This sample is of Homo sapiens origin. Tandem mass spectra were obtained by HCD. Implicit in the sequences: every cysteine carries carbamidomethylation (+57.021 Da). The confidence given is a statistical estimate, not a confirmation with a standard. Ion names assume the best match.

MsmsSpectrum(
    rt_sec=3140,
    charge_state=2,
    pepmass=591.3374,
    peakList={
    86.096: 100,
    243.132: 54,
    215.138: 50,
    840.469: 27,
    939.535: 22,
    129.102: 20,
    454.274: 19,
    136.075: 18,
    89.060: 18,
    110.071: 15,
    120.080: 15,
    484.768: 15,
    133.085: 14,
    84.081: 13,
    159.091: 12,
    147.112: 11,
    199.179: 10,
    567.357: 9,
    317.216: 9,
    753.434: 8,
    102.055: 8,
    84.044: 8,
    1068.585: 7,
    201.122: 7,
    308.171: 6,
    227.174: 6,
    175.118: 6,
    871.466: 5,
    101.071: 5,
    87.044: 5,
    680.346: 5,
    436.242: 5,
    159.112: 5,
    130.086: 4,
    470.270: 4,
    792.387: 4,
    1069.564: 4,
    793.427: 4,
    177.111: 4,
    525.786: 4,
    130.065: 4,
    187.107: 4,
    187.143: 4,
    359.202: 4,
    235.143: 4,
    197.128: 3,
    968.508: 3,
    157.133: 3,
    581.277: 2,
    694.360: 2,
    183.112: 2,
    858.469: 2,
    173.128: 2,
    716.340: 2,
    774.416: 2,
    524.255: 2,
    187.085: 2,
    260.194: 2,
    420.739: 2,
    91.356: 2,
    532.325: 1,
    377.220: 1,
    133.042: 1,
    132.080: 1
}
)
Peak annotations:
147.112 y1
260.194 y2
317.216 y3
454.274 y4
567.357 y5
753.434 y6
377.220 y6++
840.469 y7
420.739 y7++
939.535 y8
470.270 y8++
1068.585 y9
243.132 b2
129.102 y1-H2O
130.086 y1-NH3
525.786 y9-H2O++
215.138 a2
159.112 int(VS-CO)
187.107 int(VS)
308.171 int(LHG)
524.255 int(SWLH)
84.044 immonium E-H2O
84.081 immonium K-NH3
86.096 immonium L/I
102.055 immonium E
110.071 immonium H
159.091 immonium W
Peptide call: LEVSWLHGLK (99%)
Modified residues: none
Monoisotopic mass: 1180.6604 Da
Precursor error: -0.2 ppm
Cleavages seen: 9 of 9
Protein: Leucine-rich alpha-2-glycoprotein (LRG1, P02750)
Organism: Homo sapiens
Neutral mass: 1180.660 Da